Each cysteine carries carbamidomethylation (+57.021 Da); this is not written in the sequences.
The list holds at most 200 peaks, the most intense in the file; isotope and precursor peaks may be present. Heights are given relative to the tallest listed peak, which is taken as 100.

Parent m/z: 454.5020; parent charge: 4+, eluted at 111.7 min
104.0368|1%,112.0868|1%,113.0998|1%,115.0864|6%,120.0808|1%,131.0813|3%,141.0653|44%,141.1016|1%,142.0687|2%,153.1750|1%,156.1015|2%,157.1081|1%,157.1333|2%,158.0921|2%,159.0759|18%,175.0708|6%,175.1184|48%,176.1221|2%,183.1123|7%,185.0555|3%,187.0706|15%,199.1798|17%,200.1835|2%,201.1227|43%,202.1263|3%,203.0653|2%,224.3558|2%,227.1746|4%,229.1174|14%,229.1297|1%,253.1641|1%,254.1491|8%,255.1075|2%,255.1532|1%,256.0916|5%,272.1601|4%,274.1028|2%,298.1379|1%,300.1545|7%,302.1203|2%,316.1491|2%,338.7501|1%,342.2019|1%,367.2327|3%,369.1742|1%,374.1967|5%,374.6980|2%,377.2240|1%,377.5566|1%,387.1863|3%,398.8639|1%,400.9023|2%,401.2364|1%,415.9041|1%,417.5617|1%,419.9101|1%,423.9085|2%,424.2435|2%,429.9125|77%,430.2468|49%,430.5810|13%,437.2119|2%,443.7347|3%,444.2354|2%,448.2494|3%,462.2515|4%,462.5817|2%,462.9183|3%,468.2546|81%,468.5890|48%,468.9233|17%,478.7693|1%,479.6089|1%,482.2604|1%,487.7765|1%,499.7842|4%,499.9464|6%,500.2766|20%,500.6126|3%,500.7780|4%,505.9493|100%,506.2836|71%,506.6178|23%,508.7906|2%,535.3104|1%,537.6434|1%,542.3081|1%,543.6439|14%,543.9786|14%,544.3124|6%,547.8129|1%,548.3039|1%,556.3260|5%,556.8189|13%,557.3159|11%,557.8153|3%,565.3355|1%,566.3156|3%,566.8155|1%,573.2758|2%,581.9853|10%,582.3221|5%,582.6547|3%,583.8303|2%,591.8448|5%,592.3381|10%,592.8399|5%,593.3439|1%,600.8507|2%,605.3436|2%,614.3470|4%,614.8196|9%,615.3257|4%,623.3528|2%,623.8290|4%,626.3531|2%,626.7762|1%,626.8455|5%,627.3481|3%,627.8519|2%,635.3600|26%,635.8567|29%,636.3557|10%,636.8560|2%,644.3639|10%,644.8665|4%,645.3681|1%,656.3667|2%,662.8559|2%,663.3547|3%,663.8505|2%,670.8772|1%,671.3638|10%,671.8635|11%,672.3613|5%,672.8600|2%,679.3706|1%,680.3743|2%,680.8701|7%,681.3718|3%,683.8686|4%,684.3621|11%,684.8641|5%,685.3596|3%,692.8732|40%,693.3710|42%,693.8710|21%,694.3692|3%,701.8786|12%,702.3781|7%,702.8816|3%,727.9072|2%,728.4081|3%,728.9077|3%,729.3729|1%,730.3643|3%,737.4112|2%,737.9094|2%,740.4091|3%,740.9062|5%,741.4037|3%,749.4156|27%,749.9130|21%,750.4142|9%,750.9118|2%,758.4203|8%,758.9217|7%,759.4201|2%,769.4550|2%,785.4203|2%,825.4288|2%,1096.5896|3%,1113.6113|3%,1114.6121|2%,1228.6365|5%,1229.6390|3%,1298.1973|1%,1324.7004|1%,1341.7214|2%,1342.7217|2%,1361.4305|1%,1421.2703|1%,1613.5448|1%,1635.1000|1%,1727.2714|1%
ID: ADILDSALLRPGRFDR
Confidence: confident, 99%
Also possible: none close
Molecular formula: C79H131N25O24 | Monoisotopic mass: 1813.9799 Da | Intensity explained: 79% | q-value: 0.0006 | Measured neutral mass: 1813.979 Da | Residues whose order the peaks leave open: L9-R10, P11-R13, F14-D15
Peak assignments: 112.0868: Imm-R-NH3 | 120.0808: Imm-F | 157.1081: y1-H2O | 158.0921: y1-NH3 | 159.0759: a2 | 175.0708: int(DS-CO) | 175.1184: y1 | 176.1221: y1 isotope | 185.0555: int(DS-H2O) | 187.0706: b2 | 199.1798: int(IL-CO) | 200.1835: int(IL-CO) isotope | 201.1227: int(DI-CO) | 202.1263: int(DI-CO) isotope | 203.0653: int(DS) | 227.1746: int(IL) | 229.1174: int(DI) | 256.0916: int(DSA-H2O) | 272.1601: a3 | 274.1028: int(DSA) | 298.1379: int(LDS-H2O) | 300.1545: b3 | 316.1491: int(LDS) | 342.2019: int(DIL) | 374.1967: y6 2+ | 374.6980: y6 2+ isotope | 377.2240: y9 3+ | 377.5566: y9 3+ isotope | 387.1863: int(LDSA) | 400.9023: y10 3+ | 401.2364: y10 3+ isotope | 429.9125: y11 3+ | 430.2468: y11 3+ isotope | 430.5810: y11 3+ 2nd isotope | 437.2119: y3 | 443.7347: y7-NH3 2+ | 444.2354: y7-NH3 2+ isotope | 468.2546: y12 3+ | 468.5890: y12 3+ isotope | 468.9233: y12 3+ 2nd isotope | 499.7842: y8-H2O 2+ | 500.2766: y8-NH3 2+ | 500.7780: y8-NH3 2+ isotope | 505.9493: y13 3+ | 506.2836: y13 3+ isotope | 506.6178: y13 3+ 2nd isotope | 508.7906: y8 2+ | 543.6439: y14 3+ | 543.9786: y14 3+ isotope | 544.3124: y14 3+ 2nd isotope | 556.3260: y9-H2O 2+ | 556.8189: y9-NH3 2+ | 557.3159: y9-NH3 2+ isotope | 557.8153: y9-NH3 2+ 2nd isotope | 565.3355: y9 2+ | 573.2758: int(PGRFD) | 581.9853: y15 3+ | 582.3221: y15 3+ isotope | 582.6547: y15 3+ 2nd isotope | 591.8448: y10-H2O 2+ | 592.3381: y10-NH3 2+ | 592.8399: y10-NH3 2+ isotope | 593.3439: y10-NH3 2+ 2nd isotope | 600.8507: y10 2+ | 635.3600: y11-H2O 2+ | 635.8567: y11-NH3 2+ | 636.3557: y11-NH3 2+ isotope | 636.8560: y11-NH3 2+ 2nd isotope | 644.3639: y11 2+ | 644.8665: y11 2+ isotope | 645.3681: y11 2+ 2nd isotope | 692.8732: y12-H2O 2+ | 693.3710: y12-NH3 2+ | 693.8710: y12-NH3 2+ isotope | 694.3692: y12-NH3 2+ 2nd isotope | 701.8786: y12 2+ | 702.3781: y12 2+ isotope | 702.8816: y12 2+ 2nd isotope | 729.3729: y6-H2O | 730.3643: y6-NH3 | 749.4156: y13-H2O 2+ | 749.9130: y13-H2O 2+ isotope | 750.4142: y13-H2O 2+ 2nd isotope | 750.9118: y13-H2O 2+ 3rd isotope | 758.4203: y13 2+ | 758.9217: y13 2+ isotope | 759.4201: y13 2+ 2nd isotope

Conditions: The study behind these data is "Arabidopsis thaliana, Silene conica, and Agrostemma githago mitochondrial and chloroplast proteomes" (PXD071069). The study asks how loss of mitochondrial tRNA and ribosomal protein genes has reshaped the mitochondrial translation machinery, by comparing proteomes of purified mitochondria, purified chloroplasts and total leaf tissue across flowering plants with different mitochondrial gene content. Two biological replicates were taken per species and sample type. This subset holds the Arabidopsis thaliana purified chloroplast replicates. Conditions of this sample: organism: Arabidopsis thaliana; strain: Col-0; material: purified chloroplasts from rosette leaves; time: about 9 weeks after sowing; medium: potting mix, short day (10 h light); extract: PreOmics iST lysis, S-trap tryptic digest. Enzymatic digestion was performed using trypsin. The spectra come from Q Exactive HF, and fragmentation was by HCD.